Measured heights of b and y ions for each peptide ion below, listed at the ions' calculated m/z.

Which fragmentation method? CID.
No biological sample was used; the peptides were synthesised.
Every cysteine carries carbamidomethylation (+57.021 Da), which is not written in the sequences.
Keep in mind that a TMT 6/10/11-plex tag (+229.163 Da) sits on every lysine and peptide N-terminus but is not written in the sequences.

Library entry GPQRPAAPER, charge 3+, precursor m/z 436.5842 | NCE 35
moz:175.12, i:360, ann:y1+
moz:287.19, i:150, ann:b1+
moz:304.16, i:10, ann:y2+
moz:320.67, i:380, ann:y6++
moz:334.71, i:949, ann:b4++
moz:383.23, i:20, ann:b5++
moz:384.24, i:70, ann:b2+
moz:398.72, i:20, ann:y7++
moz:401.21, i:230, ann:y3+
moz:418.75, i:60, ann:b6++
moz:454.27, i:470, ann:b7++
moz:462.75, i:10, ann:y8++
moz:472.25, i:120, ann:y4+
moz:502.80, i:120, ann:b8++
moz:511.28, i:60, ann:y9++
moz:512.30, i:220, ann:b3+
moz:543.29, i:90, ann:y5+
moz:567.32, i:999, ann:b9++
moz:640.34, i:779, ann:y6+
moz:668.40, i:20, ann:b4+

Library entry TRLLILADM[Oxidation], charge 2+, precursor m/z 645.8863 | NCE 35
moz:281.08, i:20, ann:y2+
moz:352.12, i:10, ann:y3+
moz:413.79, i:30, ann:b5++
moz:465.20, i:20, ann:y4+
moz:470.33, i:70, ann:b6++
moz:505.85, i:90, ann:b7++
moz:563.36, i:999, ann:b8++
moz:578.29, i:20, ann:y5+
moz:600.40, i:10, ann:b3+
moz:713.49, i:20, ann:b4+
moz:826.57, i:50, ann:b5+
moz:939.66, i:50, ann:b6+
moz:1010.69, i:40, ann:b7+
moz:1125.72, i:20, ann:b8+

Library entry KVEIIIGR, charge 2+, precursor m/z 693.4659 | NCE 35
moz:232.14, i:60, ann:y2+
moz:345.22, i:80, ann:y3+
moz:458.31, i:70, ann:y4+
moz:464.82, i:400, ann:b4++
moz:521.36, i:999, ann:b5++
moz:571.39, i:729, ann:y5+
moz:577.90, i:509, ann:b6++
moz:587.43, i:310, ann:b1+
moz:606.41, i:380, ann:b7++
moz:686.50, i:90, ann:b2+
moz:700.44, i:70, ann:y6+
moz:799.50, i:300, ann:y7+
moz:815.54, i:569, ann:b3+
moz:928.62, i:150, ann:b4+
moz:1041.71, i:220, ann:b5+
moz:1154.79, i:110, ann:b6+
moz:1211.81, i:250, ann:b7+